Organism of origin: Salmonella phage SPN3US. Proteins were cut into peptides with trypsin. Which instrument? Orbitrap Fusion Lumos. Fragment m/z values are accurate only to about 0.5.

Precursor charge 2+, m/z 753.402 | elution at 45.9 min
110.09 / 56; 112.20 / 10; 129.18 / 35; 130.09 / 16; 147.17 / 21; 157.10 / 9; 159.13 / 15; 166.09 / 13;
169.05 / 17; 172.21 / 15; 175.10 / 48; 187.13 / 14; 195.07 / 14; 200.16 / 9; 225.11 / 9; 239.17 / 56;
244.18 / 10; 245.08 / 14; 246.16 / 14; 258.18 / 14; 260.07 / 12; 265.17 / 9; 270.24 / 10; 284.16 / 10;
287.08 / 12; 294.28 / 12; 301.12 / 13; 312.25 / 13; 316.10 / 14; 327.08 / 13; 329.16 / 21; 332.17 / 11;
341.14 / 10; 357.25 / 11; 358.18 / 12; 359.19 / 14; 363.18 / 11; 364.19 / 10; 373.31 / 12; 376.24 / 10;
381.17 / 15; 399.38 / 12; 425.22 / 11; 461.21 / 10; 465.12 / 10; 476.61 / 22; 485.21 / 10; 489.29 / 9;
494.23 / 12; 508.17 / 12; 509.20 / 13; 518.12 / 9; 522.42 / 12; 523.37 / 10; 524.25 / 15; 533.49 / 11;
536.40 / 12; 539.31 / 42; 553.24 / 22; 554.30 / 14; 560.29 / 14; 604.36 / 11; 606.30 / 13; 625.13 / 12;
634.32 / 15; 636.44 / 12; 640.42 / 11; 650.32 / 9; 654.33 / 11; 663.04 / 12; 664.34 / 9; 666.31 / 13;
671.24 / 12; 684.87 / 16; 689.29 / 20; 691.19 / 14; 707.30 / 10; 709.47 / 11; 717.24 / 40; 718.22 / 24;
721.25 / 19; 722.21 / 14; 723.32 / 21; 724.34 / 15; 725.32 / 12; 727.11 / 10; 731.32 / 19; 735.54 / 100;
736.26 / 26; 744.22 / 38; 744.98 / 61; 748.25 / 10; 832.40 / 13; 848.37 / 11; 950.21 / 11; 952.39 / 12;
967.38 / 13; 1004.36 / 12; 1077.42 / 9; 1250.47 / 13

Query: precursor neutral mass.
1504.789 Da, the result of (m/z minus 1.00728) times 2.

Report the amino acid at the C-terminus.
R, that is, arginine.

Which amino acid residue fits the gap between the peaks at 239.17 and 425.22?
Taking the difference yields 186.05, in agreement with tryptophan (W), residue mass 186.08.

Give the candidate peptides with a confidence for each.
1. HTWESIGRPLPGR (0.99)

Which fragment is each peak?
157.10: y1-18, 159.13: imm. W, 175.10: y1, 239.17: b2, 329.16: y3, 425.22: b3, 539.31: y5, 736.26: b6-18, 744.22: prec-18(2+), 952.39: y9, 967.38: b8

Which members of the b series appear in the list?
b2, b3 and b8.